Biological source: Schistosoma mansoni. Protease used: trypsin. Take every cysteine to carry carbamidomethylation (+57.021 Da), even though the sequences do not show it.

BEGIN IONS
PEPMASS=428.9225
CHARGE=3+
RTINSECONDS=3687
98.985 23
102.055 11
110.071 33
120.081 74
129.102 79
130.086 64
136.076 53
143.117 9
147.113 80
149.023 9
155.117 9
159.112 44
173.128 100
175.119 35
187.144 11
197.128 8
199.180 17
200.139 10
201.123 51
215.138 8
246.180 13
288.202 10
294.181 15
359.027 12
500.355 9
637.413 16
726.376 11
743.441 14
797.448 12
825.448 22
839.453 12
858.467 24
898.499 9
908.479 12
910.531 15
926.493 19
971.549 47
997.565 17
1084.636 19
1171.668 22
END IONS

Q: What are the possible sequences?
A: LSLLERPETVK
Confidence in the match: 99%
Next best: none in contention

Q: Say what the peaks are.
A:
| m/z | ion |
|---|---|
| 147.113 | y1 |
| 246.180 | y2 |
| 858.467 | y7 |
| 971.549 | y8 |
| 1084.636 | y9 |
| 1171.668 | y10 |
| 201.123 | b2 |
| 129.102 | y1-H2O |
| 130.086 | y1-NH3 |
| 173.128 | a2 |
| 102.055 | imm. E |